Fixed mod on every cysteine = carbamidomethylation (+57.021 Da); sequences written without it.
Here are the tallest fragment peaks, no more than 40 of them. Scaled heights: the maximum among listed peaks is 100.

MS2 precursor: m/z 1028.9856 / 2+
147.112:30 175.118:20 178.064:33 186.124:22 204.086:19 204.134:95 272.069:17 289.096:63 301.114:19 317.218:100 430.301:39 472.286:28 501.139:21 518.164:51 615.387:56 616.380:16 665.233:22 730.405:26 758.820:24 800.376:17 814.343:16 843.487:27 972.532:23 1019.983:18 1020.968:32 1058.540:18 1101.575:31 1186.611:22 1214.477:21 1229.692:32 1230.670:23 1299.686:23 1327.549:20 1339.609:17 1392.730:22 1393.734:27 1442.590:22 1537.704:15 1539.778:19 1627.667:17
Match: CQNDFYKEELDGQILGK
P(correct): 0.99
Mods: only the fixed ones
Elemental formula: C89H137N23O31S
Calculated monoisotopic mass: 2055.9572 Da
Mass error: -0.2 ppm
Intensity explained: 69%
Backbone bonds with an ion: 12 of 16
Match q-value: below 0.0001
Protein: HSac2 domain-containing protein (DPMN_128953, A0A9D4H3U8)
Measured neutral mass: 2055.957 Da
Assignments: {"y1": 147.112, "y2-H2O": 186.124, "y2": 204.134, "b2-NH3": 272.069, "b2": 289.096, "int DGQ": 301.114, "y3": 317.218, "y4": 430.301, "b4-NH3": 501.139, "b4": 518.164, "y6": 615.387, "b5": 665.233, "y7": 730.405, "b13++": 814.343, "y8": 843.487, "y9": 972.532, "precursor-H2O++": 1019.983, "y10": 1101.575, "b9": 1214.477, "b10": 1327.549, "y12": 1392.730, "y12 isotope": 1393.734, "b11": 1442.590, "b13": 1627.667}

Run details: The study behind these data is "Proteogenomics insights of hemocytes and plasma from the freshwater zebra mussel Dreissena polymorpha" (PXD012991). The sample was obtained from Dreissena polymorpha. The digesting enzyme was trypsin. What were the spectra measured on? Q Exactive.